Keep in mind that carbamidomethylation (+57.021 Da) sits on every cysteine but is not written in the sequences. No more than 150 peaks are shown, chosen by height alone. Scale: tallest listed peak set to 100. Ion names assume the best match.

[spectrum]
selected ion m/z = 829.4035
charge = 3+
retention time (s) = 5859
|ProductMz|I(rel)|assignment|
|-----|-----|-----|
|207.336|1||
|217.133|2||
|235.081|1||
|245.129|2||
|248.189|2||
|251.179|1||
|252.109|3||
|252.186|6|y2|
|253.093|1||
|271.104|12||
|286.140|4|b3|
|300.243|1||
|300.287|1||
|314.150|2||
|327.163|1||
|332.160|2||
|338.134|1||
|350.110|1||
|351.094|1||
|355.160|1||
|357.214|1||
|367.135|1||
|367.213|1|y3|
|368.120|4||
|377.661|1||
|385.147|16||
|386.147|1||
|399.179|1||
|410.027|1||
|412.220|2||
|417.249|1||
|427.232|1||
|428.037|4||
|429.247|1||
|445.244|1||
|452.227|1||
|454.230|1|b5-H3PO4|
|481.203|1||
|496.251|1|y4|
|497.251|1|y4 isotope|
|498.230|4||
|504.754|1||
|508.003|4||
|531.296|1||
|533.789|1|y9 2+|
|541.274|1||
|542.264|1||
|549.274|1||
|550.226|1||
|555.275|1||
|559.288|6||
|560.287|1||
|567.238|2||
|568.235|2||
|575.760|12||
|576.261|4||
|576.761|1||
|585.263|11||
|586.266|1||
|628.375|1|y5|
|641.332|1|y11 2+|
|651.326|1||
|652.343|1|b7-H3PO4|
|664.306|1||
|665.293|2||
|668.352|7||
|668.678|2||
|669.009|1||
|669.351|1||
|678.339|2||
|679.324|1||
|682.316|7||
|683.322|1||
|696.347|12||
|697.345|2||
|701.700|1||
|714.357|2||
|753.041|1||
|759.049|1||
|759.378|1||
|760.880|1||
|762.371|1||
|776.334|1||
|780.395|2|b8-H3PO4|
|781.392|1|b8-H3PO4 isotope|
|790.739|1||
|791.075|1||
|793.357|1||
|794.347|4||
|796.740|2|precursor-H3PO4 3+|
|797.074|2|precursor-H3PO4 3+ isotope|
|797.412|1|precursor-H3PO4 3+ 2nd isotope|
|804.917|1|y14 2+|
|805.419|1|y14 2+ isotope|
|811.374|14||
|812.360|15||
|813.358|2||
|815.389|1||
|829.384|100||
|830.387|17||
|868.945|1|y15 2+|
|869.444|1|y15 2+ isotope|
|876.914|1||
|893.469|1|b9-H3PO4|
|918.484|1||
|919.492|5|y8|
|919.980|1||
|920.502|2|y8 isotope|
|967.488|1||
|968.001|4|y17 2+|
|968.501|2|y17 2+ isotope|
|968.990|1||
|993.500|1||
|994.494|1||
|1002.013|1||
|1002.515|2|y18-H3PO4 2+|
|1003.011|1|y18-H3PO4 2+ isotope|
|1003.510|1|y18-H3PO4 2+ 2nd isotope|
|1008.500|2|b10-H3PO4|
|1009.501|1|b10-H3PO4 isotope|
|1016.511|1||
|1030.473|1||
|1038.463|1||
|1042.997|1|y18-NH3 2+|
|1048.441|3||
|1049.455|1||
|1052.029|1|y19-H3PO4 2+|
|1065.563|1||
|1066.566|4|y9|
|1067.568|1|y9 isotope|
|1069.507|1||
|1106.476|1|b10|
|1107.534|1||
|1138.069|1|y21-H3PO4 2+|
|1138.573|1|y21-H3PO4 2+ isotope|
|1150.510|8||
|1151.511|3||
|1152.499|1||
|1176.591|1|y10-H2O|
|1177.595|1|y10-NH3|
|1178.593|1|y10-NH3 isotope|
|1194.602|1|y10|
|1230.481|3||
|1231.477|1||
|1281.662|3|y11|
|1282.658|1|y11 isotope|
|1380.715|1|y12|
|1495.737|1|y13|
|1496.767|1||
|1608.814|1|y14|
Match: LGDVS[Phospho]PTQIDVSQFGSFK[Label:2H(4)]EDTK[Label:2H(4)]
Certainty: 0.99
Elemental formula: C105H157[2H]8N26O41P
Precursor error: +0.9 ppm
Explained intensity: 16%
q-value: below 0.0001
Protein's organism: Homo sapiens
Neutral mass: 2485.189 Da
Residues whose order the peaks leave open: L1-D3, V4-S5, P6-T7, G15-F17, T21-K22

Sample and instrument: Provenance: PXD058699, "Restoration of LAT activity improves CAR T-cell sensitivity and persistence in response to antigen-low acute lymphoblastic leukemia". Organism: Homo sapiens. Conditions of this sample: strain: Jurkat (CD22BBz CAR clone) co-incubated with NALM6; material: cells; time: 15 min co-incubation; extract: phosphopeptides (TiO2 and Fe-NTA enrichment); fraction: high pH fraction 5. The protein sample was treated with trypsin for digestion. Mass spectrometer Q Exactive HF-X, fragmentation HCD.